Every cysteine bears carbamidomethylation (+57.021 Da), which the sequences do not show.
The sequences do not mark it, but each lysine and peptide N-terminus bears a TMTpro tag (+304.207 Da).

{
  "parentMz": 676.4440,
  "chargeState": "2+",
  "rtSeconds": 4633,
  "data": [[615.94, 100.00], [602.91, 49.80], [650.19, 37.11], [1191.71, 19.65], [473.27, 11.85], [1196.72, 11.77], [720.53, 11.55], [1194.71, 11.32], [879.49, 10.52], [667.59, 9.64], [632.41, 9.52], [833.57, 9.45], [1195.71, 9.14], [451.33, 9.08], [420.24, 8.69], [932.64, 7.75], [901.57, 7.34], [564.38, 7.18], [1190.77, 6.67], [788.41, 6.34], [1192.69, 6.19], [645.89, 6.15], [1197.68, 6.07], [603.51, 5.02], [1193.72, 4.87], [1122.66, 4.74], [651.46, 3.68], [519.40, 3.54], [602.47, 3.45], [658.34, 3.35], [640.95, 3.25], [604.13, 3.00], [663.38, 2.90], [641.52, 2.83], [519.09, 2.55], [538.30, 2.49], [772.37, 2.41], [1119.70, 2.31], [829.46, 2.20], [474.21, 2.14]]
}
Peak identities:
451.33  y1
564.38  y2
663.38  y3
720.53  y4
833.57  y5
932.64  y6
420.24  b1
519.40  b2
632.41  b3
788.41  b5
901.57  b6
667.59  precursor-H2O++
Ranking:
  DVIGVLK, 99%
Modified residues: only the fixed ones | Molecular formula: C50[13C]14H112N10[15N]4O16 | Theoretical neutral mass: 1350.8732 Da | Error: +0.2 ppm | Matched intensity: 22% | Bonds covered: 6 of 6 | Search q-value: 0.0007 | Source protein: histidine kinase (KY5_0643c, A0A291Q1P7) | Protein positions: 284-290 | Neutral mass: 1350.873 Da

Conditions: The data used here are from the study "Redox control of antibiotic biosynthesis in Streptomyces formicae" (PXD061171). The specimen is from Streptomyces formicae. Digestion: trypsin. Run on Orbitrap Eclipse, fragmented with CID. Fragment m/z values are accurate only to about 0.5.